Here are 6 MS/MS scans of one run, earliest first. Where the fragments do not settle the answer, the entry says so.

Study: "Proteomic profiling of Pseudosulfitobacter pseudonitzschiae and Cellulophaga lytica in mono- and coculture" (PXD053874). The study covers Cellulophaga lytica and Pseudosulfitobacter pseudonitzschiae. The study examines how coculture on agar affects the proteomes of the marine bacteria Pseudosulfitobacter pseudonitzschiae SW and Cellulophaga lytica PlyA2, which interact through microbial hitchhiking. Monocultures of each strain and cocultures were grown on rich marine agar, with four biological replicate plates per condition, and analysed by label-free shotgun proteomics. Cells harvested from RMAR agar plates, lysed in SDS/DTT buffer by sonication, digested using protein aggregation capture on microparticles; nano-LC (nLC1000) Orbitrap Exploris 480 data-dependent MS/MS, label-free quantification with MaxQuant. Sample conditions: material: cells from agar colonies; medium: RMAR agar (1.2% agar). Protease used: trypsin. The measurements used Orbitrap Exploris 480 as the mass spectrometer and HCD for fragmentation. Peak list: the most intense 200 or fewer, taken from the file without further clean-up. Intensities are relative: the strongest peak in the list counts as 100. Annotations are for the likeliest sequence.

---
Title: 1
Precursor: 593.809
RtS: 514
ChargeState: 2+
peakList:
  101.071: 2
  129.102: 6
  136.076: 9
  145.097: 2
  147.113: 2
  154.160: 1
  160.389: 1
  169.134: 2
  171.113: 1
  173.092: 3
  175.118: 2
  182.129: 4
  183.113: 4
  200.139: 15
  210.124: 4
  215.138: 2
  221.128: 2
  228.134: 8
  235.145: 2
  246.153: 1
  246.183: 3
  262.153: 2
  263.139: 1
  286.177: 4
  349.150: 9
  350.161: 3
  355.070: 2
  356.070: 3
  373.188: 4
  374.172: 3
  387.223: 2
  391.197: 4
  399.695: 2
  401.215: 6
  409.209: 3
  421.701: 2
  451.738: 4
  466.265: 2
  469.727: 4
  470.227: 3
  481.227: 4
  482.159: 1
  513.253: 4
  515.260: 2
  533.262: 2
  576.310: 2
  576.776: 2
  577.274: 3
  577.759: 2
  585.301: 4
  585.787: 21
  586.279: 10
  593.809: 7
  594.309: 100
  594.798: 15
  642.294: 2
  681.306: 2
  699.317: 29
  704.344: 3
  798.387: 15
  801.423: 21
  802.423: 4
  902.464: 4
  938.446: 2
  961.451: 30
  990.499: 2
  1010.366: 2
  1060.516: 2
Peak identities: no ion series assigned
Sequences that fit: not identified

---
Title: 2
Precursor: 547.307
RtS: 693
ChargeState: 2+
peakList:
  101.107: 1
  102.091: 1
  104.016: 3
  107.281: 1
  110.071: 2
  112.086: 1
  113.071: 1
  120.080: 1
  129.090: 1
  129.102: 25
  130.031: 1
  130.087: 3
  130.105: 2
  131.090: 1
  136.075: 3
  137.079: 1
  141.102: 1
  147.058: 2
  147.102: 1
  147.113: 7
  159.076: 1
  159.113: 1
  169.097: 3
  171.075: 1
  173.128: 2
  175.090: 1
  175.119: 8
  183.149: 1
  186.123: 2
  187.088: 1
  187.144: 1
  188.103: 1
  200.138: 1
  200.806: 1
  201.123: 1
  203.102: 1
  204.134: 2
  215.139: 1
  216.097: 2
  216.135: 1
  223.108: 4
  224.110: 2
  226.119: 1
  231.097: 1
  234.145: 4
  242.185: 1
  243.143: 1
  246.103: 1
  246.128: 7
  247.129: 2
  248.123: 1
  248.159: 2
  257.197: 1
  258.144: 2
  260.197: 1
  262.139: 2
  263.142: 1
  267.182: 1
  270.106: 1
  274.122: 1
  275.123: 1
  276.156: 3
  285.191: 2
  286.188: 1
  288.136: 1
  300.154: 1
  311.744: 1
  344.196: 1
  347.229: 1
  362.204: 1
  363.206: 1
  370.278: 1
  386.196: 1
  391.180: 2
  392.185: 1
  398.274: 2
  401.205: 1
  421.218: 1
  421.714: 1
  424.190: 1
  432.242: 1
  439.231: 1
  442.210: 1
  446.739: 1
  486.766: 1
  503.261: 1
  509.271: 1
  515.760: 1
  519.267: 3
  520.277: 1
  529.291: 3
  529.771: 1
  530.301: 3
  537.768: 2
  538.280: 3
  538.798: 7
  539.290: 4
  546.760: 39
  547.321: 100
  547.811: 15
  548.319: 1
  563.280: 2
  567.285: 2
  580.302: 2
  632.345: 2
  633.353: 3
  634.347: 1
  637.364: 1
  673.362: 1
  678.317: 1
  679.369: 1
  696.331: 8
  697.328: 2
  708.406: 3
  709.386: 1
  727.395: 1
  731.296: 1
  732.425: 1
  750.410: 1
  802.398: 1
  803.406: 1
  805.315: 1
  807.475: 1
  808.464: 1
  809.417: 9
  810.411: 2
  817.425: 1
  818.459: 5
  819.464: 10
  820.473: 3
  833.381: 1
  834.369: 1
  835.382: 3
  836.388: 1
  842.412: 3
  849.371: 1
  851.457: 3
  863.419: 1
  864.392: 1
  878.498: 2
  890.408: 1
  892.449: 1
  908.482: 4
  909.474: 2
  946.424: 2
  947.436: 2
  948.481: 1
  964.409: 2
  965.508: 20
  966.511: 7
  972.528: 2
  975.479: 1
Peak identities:
101.107 a1
120.080 immonium F
129.102 y1-H2O
130.087 y1-NH3
130.105 y1-H2O+i
131.090 y1-NH3+i
147.113 y1
204.134 y2
216.097 int. GTG
226.119 b2-NH3
243.143 b2
344.196 b3
362.204 y4
363.206 y4+i
509.271 y5
538.798 precursor-NH3^2
563.280 y6-NH3
580.302 y6
679.369 y7
750.410 y8
851.457 y9
948.481 y10-NH3
965.508 y10
966.511 y10+i
Sequences that fit:
- KNTAVAFGTGK | very strong, 99%
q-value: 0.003
Protein's organism: Cellulophaga lytica
Probably co-isolated: KGVIEQTYR [z=2] - y1 175.119, b2 186.123, b3 285.191, b4 398.274, y3 439.231, y4 567.285, y5 696.331, y6 809.417, y7 908.482

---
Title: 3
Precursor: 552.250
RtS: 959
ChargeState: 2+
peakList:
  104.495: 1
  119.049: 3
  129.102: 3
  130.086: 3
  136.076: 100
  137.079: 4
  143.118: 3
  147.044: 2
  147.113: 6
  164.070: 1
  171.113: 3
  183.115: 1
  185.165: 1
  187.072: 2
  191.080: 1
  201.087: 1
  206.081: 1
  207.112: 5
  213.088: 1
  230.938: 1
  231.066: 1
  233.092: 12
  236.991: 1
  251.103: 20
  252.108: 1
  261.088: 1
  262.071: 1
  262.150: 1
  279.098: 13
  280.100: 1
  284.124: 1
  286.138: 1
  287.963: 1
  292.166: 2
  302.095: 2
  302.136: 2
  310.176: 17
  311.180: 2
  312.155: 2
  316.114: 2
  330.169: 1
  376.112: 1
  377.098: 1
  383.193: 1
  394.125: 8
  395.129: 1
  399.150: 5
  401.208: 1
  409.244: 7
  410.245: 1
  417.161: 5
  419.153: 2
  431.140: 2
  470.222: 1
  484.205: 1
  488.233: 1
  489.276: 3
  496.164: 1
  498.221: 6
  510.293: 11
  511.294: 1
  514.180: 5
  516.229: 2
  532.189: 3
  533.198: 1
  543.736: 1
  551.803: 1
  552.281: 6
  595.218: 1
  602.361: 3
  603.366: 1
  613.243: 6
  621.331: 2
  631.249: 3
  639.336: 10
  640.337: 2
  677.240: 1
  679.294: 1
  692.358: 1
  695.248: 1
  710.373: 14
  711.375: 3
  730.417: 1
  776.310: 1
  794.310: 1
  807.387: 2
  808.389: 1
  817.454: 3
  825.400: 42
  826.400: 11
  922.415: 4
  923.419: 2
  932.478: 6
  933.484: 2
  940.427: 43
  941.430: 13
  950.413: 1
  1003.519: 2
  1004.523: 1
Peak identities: no ion series assigned
Sequences that fit: no confident match

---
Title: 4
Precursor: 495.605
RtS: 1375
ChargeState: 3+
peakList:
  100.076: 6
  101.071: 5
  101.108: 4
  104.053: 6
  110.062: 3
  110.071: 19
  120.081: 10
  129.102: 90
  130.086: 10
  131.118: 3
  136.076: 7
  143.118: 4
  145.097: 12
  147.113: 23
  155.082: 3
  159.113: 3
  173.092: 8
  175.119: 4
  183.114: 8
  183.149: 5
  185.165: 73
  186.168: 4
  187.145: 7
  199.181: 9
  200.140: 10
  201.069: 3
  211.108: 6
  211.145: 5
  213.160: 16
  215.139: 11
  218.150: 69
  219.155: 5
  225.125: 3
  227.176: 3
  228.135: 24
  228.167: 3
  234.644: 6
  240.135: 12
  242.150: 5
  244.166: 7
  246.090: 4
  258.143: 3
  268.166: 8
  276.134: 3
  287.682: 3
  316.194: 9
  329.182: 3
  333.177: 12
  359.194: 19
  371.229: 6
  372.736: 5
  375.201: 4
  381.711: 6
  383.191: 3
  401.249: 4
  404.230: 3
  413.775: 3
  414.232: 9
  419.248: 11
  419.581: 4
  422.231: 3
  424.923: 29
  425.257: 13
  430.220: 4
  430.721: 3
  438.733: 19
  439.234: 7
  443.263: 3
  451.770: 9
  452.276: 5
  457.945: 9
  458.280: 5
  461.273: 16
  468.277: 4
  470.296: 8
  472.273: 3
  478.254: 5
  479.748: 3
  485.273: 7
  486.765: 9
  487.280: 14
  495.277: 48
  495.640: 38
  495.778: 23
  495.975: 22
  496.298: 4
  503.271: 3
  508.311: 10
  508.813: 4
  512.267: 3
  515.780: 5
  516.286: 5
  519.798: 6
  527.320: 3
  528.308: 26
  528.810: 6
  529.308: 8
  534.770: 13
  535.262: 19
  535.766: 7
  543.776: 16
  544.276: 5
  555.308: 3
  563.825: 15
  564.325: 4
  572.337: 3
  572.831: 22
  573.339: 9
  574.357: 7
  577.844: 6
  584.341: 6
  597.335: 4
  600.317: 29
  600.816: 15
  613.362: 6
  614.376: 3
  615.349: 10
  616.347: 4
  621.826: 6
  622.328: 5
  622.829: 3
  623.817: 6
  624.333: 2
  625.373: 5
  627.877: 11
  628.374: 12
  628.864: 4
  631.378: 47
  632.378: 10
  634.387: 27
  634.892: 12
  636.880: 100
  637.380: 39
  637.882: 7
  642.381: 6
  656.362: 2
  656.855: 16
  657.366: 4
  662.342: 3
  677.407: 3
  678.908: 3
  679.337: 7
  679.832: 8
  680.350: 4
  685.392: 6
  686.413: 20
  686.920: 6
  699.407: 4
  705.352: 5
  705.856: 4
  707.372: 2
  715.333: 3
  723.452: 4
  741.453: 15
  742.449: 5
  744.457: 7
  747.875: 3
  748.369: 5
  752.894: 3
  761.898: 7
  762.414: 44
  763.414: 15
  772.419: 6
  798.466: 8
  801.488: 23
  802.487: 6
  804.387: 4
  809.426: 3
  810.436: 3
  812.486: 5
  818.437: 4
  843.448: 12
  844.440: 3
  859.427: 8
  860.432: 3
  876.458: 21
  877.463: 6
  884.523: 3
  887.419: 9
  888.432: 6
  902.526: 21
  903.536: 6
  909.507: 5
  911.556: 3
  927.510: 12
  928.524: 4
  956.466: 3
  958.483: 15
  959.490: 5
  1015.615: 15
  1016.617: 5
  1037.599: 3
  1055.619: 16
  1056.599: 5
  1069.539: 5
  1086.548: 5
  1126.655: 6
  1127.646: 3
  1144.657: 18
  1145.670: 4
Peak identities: no ion series assigned
Sequences that fit: none found
Part of the spectrum fits: LVKELTGLGLKDAK [z=3] - y1 147.113, b2 213.160, y2 218.150, y3 333.177, y4 461.273, b4 470.296, y5 574.357, y6 631.378, b7 741.453, y7 744.457, y8 801.488, y9 902.526, b9 911.556, y10 1015.615, y11 1144.657

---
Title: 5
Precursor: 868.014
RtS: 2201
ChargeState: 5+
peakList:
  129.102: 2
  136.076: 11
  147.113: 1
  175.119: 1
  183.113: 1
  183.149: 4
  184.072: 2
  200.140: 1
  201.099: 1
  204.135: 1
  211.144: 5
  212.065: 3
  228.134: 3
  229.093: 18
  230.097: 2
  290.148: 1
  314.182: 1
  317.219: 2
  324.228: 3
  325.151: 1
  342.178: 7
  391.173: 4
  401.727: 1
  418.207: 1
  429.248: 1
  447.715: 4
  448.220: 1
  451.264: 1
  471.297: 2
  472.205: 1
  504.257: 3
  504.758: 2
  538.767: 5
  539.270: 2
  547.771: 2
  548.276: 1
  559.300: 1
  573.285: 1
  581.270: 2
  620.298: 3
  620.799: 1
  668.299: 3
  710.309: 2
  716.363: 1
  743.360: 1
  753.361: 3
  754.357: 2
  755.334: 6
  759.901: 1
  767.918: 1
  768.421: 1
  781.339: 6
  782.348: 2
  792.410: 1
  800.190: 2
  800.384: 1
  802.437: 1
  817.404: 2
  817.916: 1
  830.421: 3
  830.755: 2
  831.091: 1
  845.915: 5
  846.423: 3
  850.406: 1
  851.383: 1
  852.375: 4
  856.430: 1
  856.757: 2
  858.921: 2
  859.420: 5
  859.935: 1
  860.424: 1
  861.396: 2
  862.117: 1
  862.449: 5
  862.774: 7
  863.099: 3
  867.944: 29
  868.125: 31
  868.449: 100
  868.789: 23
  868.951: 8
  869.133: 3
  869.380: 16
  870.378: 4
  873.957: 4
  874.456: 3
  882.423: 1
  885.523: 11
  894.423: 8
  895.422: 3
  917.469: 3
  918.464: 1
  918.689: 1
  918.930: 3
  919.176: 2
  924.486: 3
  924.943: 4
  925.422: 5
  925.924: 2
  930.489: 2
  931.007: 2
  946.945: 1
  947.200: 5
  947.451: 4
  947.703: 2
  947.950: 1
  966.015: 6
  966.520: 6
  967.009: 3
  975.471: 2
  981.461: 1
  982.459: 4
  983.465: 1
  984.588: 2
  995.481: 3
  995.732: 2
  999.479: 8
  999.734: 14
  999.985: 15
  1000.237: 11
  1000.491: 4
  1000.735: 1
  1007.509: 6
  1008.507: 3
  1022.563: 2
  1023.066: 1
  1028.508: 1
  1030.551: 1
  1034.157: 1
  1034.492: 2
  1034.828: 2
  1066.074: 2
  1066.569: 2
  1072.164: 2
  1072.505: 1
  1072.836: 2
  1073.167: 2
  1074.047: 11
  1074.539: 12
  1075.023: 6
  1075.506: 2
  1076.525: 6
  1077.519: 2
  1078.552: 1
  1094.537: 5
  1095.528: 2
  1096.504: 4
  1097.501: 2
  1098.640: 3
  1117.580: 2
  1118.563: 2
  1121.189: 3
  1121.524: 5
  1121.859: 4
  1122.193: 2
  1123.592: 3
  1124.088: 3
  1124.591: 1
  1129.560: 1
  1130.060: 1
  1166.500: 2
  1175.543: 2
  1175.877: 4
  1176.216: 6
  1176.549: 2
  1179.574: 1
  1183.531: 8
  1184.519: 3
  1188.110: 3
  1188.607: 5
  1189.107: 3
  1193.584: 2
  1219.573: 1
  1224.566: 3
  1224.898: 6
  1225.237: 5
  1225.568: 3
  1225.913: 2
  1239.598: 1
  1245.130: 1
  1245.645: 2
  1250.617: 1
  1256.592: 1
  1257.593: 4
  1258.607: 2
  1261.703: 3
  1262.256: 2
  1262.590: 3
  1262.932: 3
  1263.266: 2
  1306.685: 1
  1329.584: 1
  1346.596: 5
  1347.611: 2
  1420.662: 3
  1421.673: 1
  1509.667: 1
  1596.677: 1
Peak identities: no ion series assigned
Sequences that fit: no peptide assigned

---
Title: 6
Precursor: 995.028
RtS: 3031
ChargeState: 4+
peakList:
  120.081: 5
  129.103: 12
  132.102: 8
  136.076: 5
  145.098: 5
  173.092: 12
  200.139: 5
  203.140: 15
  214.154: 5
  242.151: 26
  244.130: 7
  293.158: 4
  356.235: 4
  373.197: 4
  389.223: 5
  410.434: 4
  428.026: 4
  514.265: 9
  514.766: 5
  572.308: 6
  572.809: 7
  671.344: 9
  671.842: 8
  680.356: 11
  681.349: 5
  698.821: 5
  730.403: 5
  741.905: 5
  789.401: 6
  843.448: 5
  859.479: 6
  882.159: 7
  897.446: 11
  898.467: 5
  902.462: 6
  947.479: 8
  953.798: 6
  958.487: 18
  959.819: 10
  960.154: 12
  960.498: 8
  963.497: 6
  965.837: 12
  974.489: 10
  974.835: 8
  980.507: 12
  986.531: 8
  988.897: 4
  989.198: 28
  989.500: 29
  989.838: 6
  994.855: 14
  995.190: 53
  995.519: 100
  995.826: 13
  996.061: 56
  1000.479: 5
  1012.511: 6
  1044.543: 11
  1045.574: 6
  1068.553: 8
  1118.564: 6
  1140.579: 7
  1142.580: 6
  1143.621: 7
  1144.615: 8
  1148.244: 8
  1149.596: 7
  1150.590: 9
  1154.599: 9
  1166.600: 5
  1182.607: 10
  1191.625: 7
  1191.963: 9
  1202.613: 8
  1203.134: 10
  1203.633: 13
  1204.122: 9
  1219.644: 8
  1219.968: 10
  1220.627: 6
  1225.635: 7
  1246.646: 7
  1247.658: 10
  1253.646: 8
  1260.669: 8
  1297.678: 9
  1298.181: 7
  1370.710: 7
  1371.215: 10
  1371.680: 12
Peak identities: no ion series assigned
Sequences that fit: no reliable match